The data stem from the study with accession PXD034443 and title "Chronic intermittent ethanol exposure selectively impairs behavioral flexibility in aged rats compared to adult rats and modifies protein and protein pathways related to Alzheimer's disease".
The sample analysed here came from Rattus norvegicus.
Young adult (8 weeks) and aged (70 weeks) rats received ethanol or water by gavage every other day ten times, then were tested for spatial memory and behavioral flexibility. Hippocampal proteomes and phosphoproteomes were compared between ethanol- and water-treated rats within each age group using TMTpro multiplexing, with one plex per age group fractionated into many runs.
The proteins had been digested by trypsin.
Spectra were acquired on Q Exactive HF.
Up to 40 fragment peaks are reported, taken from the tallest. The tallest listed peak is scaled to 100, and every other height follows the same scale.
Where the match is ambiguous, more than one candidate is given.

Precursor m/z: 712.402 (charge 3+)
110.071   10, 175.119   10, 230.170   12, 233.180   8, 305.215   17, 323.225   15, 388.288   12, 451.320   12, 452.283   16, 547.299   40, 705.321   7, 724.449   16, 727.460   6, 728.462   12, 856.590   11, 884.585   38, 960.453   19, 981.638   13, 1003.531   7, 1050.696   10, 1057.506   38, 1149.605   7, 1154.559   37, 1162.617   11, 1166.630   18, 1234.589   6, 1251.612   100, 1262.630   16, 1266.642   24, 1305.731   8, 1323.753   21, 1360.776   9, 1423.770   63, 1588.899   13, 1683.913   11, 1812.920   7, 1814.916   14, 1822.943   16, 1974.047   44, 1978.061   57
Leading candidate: (+304.21)-FK(+304.21)PPPPNSDIGW(+15.99)R
Match confidence: medium
Observed mass: 2134.184 Da
What each peak is:
* 175.119 = y1
* 305.215 = whole tag
* 452.283 = b1
* 547.299 = y4
* 856.590 = a2
* 884.585 = b2
* 960.453 = y8
* 981.638 = b3
* 1057.506 = y9
* 1154.559 = y10
* 1234.589 = y11-NH3
* 1251.612 = y11
* 1588.899 = b9
* 1683.913 = y12